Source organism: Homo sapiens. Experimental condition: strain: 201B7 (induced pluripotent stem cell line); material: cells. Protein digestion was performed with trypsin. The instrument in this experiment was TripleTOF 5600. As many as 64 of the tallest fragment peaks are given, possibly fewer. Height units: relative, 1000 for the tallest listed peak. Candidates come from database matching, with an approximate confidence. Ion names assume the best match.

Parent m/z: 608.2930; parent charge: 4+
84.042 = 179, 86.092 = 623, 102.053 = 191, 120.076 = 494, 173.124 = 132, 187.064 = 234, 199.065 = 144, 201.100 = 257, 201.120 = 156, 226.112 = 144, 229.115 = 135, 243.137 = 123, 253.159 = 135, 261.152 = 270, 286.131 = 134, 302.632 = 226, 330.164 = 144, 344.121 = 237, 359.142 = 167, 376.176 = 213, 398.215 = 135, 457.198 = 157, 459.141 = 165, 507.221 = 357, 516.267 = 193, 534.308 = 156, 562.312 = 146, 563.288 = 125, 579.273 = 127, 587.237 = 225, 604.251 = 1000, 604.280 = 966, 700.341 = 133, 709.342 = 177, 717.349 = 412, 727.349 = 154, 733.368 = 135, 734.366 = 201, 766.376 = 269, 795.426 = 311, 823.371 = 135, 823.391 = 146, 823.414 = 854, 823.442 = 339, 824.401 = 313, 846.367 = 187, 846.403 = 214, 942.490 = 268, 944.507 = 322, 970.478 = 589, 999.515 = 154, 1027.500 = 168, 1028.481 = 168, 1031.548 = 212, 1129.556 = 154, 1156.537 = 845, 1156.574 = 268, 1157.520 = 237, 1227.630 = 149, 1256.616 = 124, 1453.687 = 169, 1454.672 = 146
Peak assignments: [(261.152, "y2"), (376.176, "y3"), (507.221, "y4"), (604.280, "y5"), (717.349, "y6"), (846.403, "y7"), (766.376, "b6"), (823.414, "b7"), (970.478, "b8"), (1027.500, "b9"), (1156.537, "b10"), (700.341, "y6-17"), (579.273, "y10-18(2+)"), (1256.616, "y11-18"), (1453.687, "b13-18"), (1454.672, "b13-17"), (727.349, "b13-18(2+)"), (330.164, "int ESI")]
Peptide call: IREYFGGFGEVESIELPMDNK
Posterior probability: 0.99
Modifications: none
Molecular formula: C109H164N26O35S
Precursor error: -5.9 ppm
Share of listed intensity explained: 38%
Protein match: Heterogeneous nuclear ribonucleoprotein D0 (HNRNPD, Q14103)
Precursor neutral mass: 2429.143 Da